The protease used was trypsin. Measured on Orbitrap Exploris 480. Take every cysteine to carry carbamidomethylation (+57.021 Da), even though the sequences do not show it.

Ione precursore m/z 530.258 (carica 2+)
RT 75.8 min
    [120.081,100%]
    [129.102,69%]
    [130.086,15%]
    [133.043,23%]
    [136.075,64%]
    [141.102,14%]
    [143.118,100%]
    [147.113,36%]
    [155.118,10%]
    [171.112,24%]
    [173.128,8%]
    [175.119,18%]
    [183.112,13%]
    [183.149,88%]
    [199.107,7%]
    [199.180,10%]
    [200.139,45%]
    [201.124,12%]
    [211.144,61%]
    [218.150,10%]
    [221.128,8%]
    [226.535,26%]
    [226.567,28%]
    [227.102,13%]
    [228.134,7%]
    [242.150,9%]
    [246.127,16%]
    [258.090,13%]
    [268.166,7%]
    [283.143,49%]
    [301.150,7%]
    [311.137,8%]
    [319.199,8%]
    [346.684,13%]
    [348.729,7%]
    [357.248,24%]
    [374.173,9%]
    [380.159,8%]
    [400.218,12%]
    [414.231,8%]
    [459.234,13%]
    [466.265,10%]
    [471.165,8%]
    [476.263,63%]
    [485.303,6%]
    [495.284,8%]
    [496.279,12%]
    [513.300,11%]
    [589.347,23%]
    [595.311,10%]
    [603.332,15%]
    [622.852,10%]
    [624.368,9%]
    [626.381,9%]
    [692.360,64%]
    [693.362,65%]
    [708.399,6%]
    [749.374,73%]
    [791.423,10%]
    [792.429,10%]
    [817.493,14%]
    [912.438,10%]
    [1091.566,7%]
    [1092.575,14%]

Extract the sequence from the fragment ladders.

Precursor: m/z 530.258; charge: 2+; neutral mass: 1058.501 Da.

y ladder, starting at 19.018 for water plus a proton, read from the C-terminus:
y1 175.119: +156.101 = R
y(n) 476.263: +301.144 = a stretch of undetermined residues
y(n) 589.347: +113.084 = L/I
y(n) 749.374: +160.027 = C(+57.02)
y(n) 912.438: +163.064 = Y
Remaining mass between the last y ion and MH+: 147.07 = F

Reading the b ions from the N-terminus, with a proton (1.007) as the start:
b2 311.137: +310.130 = tentatively F + Y, order unknown
b3 471.165: +160.028 = C(+57.02)

These steps get as far as FYCL(301.144 Da)R, leaving the gaps open. L = Leu or Ile.

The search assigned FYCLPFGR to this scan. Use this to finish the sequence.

PFG accounts for the 301.144 gap (calc. 301.143).
Peptide mass: 1058.501 Da (calculated).

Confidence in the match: near certain
Ions assigned: 175.12 y(1) | 476.26 y(4) | 589.35 y(5) | 749.37 y(6) | 912.44 y(7) | 311.14 b(2) | 471.17 b(3) | 459.23 y(4)-NH3 | 283.14 a(2) | 120.08 imm. F | 133.04 imm. C(cam) | 136.08 imm. Y
Looks chimeric with: GLPLIGDKVPEFTAK (3+), giving 147.11 y(1) | 171.11 b(2) | 218.15 y(2) | 268.17 b(3) | 319.20 y(3) | 466.27 y(4) | 595.31 y(5) | 692.36 y(6) | 791.42 y(7) | 1091.57 y(10)